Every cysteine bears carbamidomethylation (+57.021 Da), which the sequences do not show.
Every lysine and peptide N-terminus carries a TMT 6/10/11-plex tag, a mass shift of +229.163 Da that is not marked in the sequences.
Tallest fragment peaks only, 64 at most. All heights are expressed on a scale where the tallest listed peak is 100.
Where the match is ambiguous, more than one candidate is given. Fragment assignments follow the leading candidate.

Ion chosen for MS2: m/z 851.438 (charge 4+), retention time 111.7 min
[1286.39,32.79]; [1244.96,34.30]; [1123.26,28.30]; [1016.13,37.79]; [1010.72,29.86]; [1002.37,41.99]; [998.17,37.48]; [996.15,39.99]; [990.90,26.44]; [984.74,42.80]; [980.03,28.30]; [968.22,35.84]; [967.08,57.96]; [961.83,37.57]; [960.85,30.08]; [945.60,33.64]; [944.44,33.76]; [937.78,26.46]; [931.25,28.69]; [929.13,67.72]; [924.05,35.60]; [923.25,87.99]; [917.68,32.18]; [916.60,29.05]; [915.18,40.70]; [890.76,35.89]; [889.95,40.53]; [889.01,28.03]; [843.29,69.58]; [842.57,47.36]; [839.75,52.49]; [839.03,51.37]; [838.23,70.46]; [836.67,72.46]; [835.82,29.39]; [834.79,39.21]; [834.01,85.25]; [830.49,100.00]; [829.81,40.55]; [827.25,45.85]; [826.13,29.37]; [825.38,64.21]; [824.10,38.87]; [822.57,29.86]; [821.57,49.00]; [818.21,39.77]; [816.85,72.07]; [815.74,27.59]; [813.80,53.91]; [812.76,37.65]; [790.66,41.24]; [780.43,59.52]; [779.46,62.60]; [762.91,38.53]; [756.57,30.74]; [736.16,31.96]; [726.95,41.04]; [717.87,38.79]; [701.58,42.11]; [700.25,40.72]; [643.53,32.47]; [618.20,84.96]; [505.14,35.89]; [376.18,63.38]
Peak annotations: {"y3": 618.20, "y13²⁺": 836.67, "y1": 376.18, "y16²⁺": 967.08, "y17²⁺": 1002.37, "y2": 505.14, "b21²⁺": 1244.96}
Call: YFEAYLPQGTASSSNPSACLNPTVLEK (90%)
Modified residues: only the fixed ones
Calculated monoisotopic mass: 3401.7219 Da
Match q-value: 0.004
Source protein: 5-hydroxymethyl-dUMP N-hydrolase (Dnph1, Q80VJ3)
Protein's organism: Mus musculus
Observed mass: 3401.723 Da
Residues the ladder does not order: Y1-T10, N15-N21, P22-V24

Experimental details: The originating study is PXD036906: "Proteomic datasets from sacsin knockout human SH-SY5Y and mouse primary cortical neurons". Sample: Mus musculus. The protein sample was treated with trypsin for digestion. Spectra were acquired by CID fragmentation. Fragment m/z values are accurate only to about 0.5.